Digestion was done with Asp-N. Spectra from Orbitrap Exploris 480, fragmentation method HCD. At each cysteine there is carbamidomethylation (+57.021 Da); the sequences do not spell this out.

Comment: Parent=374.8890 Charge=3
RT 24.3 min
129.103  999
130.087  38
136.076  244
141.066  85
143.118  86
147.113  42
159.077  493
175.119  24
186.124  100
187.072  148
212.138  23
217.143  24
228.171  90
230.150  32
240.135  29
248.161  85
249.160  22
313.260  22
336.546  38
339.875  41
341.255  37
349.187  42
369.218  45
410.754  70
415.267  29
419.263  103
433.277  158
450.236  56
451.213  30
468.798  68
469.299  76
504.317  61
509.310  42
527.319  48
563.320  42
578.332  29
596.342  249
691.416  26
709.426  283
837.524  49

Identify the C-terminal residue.
Lysine, i.e. K.

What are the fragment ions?
147.113 y1 +K | 248.161 y2 +T | 433.277 y4 +GK | 217.143 y4++ | 596.342 y5 +Y | 709.426 y6 +I | 837.524 y7 +K | 419.263 y7++ | 468.798 y8++ +V | 504.317 y9++ +A | 336.546 y9+++ | 187.072 b2 +DA | 527.319 b5 +VKI | 129.103 y1-H2O | 130.087 y1-NH3 | 230.150 y2-H2O | 415.267 y4-H2O | 578.332 y5-H2O | 691.416 y6-H2O | 410.754 y7-NH3++ | 509.310 b5-H2O | 159.077 a2 | 369.218 prec-NH3+++ | 186.124 int(GK) | 228.171 int(VK) | 341.255 int(VKI) | 349.187 int(YGK) | 450.236 int(YGKT) | 136.076 imm(Y) | 469.299 y8++ isotope

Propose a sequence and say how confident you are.
DAVKIYGKTK
Posterior probability: 99%
Other contenders: none found